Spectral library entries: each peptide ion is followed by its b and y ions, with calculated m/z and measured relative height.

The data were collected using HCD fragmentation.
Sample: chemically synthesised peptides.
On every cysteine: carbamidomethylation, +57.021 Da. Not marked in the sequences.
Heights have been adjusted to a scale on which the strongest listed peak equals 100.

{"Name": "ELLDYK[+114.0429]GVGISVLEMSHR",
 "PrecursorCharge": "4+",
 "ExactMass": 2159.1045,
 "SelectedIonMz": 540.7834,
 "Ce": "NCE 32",
 "mz": [175.119,243.134,265.629,312.178,386.692,399.210,436.226,471.245,479.742,530.250,536.284,563.963,564.795,602.305,614.329,634.308,642.840,659.293,763.909,772.377,845.441,871.445,933.468,958.477,1071.562,1128.583],
 "intensity": [20,24,6,8,31,30,10,3,45,63,13,5,51,3,5,12,28,92,7,100,4,23,8,61,5,8],
 "annotation": ["y1","b2","y4^2","y2","y6^2","y3","y7^2","b4","y8^2","y4","y9^2","y14^3","y10^2","y15^3","y11^2","b5","y12^2","y5","y13^2","y6","y14^2","y7","b7","y8","y9","y10"]}

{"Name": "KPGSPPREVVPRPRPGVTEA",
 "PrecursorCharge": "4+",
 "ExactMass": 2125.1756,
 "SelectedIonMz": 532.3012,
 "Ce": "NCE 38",
 "mz": [226.155,540.301,586.332,615.343,634.350,639.370,666.701,703.891,781.942,826.442],
 "intensity": [1,1,3,2,19,4,100,1,2,3],
 "annotation": ["b2","y10^2","y16^3","y17^3","y18^3","y12^2","y19^3","y13^2","y14^2","y8"]}

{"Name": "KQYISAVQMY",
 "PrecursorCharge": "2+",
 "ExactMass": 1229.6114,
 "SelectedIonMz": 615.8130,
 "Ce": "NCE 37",
 "mz": [182.081,257.161,313.122,420.224,533.308,620.340,691.377,790.446,918.504,1049.545],
 "intensity": [84,12,33,12,17,11,100,45,22,1],
 "annotation": ["y1","b2","y2","b3","b4","b5","b6","b7","b8","b9"]}

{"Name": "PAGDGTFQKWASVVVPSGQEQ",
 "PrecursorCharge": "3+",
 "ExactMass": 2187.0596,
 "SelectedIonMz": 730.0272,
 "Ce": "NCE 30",
 "mz": [147.076,169.097,226.119,276.119,341.146,404.178,461.199,499.215,544.762,548.231,580.280,623.796,645.284,646.283,673.330,722.865,744.352,772.399,774.342,902.437,1159.553,1246.585,1345.654,1444.722,1543.790],
 "intensity": [100,14,7,17,19,3,5,50,4,4,12,14,86,37,24,24,12,11,17,11,7,8,5,7,10],
 "annotation": ["y1","b2","b3","y2","b4","y3","y4","b6","b10^2","y5","b11^2","b12^2","y6","b7","b13^2","b14^2","y7","b15^2","b8","b9","b11","b12","b13","b14","b15"]}

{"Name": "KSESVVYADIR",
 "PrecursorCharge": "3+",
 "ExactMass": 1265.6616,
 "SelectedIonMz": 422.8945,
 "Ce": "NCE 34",
 "mz": [175.119,216.134,288.203,319.169,345.177,403.230,432.209,474.267,531.277,630.346,637.330,736.399],
 "intensity": [20,2,100,2,3,16,6,23,23,8,29,3],
 "annotation": ["y1","b2","y2","y5^2","b3","y3","b4","y4","b5","b6","y5","y6"]}

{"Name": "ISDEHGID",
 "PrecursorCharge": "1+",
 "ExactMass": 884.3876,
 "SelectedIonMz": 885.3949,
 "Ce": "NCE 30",
 "mz": [441.209,445.193,570.252,582.252,639.273,685.279,752.357,772.311],
 "intensity": [58,5,13,51,100,8,48,11],
 "annotation": ["y4","b4","y5","b5","b6","y6","b7","y7"]}

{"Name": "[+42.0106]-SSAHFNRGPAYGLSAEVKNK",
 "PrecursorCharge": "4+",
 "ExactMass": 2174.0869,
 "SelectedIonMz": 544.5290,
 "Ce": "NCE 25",
 "mz": [147.113,244.663,261.156,309.184,344.703,388.219,389.251,421.699,425.178,488.319,496.572,520.251,534.255,535.290,584.313,615.786,617.362,629.999,644.297,653.678,682.689,688.399,700.839,744.355,775.431,779.873,844.395,875.965,893.929],
 "intensity": [12,15,8,12,25,28,17,11,13,37,11,4,18,12,18,10,51,43,100,9,18,32,60,38,27,15,21,5,6],
 "annotation": ["y1","y4^2","y2","y5^2","y6^2","y7^2","y3","b7^2","b4","y4","b14^3","b15^3","b10^2","y15^3","y16^3","b11^2","y5","y17^3","b12^2","y18^3","y19^3","y6","b13^2","b14^2","y7","b15^2","b16^2","y16^2","b17^2"]}

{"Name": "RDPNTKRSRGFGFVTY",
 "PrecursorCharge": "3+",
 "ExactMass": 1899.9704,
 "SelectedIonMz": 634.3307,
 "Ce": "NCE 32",
 "mz": [182.081,272.135,283.129,815.428],
 "intensity": [50,100,50,80],
 "annotation": ["y1","b2","y2","y14^2"]}

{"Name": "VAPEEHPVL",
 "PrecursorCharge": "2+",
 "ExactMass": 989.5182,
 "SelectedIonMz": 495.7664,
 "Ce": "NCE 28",
 "mz": [132.102,171.113,328.223,410.714,446.232,465.282,594.325,723.367,820.420,891.457],
 "intensity": [1,16,9,100,5,1,3,5,36,3],
 "annotation": ["y1","b2","y3","y7^2","y8^2","y4","y5","y6","y7","y8"]}